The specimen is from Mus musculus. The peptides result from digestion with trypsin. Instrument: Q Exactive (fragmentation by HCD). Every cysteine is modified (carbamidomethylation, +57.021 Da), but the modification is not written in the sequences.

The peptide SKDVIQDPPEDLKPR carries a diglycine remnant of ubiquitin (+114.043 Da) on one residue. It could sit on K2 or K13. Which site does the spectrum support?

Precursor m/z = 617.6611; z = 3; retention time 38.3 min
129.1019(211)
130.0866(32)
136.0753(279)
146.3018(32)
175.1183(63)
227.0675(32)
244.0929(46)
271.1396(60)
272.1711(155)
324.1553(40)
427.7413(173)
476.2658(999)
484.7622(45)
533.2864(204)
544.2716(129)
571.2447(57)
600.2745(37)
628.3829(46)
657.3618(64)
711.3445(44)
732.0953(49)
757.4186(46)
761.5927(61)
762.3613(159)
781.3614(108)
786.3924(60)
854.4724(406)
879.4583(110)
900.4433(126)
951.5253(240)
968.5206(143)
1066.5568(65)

The position is K2, as in SK(+114.04)DVIQDPPEDLKPR. The modification must be on K2, not on K13, to fit y8++ at 476.2658, y7 at 854.4724 and y8 at 951.5253.

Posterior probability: 99%
Marked peaks:
* 175.1183 = y1
* 244.0929 = int. QD
* 272.1711 = y2
* 324.1553 = int. PPE
* 427.7413 = y7++
* 476.2658 = y8++
* 544.2716 = b4
* 628.3829 = y5
* 657.3618 = b5
* 757.4186 = y6
* 854.4724 = y7
* 900.4433 = b7
* 951.5253 = y8
* 1066.5568 = y9